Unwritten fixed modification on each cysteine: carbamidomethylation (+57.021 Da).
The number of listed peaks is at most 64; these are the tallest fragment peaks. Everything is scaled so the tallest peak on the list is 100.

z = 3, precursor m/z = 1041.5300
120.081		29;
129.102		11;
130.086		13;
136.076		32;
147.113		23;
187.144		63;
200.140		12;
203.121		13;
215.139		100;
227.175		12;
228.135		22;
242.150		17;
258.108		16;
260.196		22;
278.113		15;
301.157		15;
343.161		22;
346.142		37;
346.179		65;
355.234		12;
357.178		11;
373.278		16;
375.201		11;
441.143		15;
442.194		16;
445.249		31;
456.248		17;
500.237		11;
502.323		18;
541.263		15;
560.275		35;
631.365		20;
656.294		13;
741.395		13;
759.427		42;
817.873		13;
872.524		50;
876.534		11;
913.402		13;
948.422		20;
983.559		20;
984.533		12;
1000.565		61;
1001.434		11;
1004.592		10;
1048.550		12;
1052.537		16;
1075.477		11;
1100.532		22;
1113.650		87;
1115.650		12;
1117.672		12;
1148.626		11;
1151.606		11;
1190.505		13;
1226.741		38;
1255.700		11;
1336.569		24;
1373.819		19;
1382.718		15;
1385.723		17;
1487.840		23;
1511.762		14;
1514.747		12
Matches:
- TLMVDPSQEVQENYNFLLQLQEELLK as its M+1 isotope: low, 40%
- TLMVDPSQEVQEN(+0.98)YNFLLQLQEELLK: very low, 25%
- TLMVDPSQEVQ(+0.98)ENYNFLLQLQEELLK: very low, 20%
Protein's organism: Homo sapiens
Assignments for the first candidate: 147.113 is y(1)+ | 260.196 is y(2)+ | 373.278 is y(3)+ | 187.144 is y(3)++ | 502.323 is y(4)+ | 631.365 is y(5)+ | 759.427 is y(6)+ | 1000.565 is y(8)+ | 1113.650 is y(9)+ | 1226.741 is y(10)+ | 1373.819 is y(11)+ | 1487.840 is y(12)+ | 215.139 is b(2)+ | 346.179 is b(3)+ | 445.249 is b(4)+ | 560.275 is b(5)+ | 1100.532 is b(10)+ | 129.102 is y(1)-H2O+ | 130.086 is y(1)-NH3+ | 1052.537 is y(17)-NH3++ | 200.140 is int VQ-CO | 227.175 is int LL | 228.135 is int VQ | 242.150 is int LQ | 258.108 is int QE | 278.113 is int NY | 346.142 is int MVD | 355.234 is int LLQ | 357.178 is int QEV | 375.201 is int NFL | 442.194 is int PSQE | 500.237 is int LQEE | 541.263 is int PSQEV | 120.081 is imm. F | 136.076 is imm. Y

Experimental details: The sample was taken from Homo sapiens. Sample details: strain: RPE-1; material: cells; time: 2 h chase. Digestion enzyme: trypsin. MS2 fragmentation method: HCD.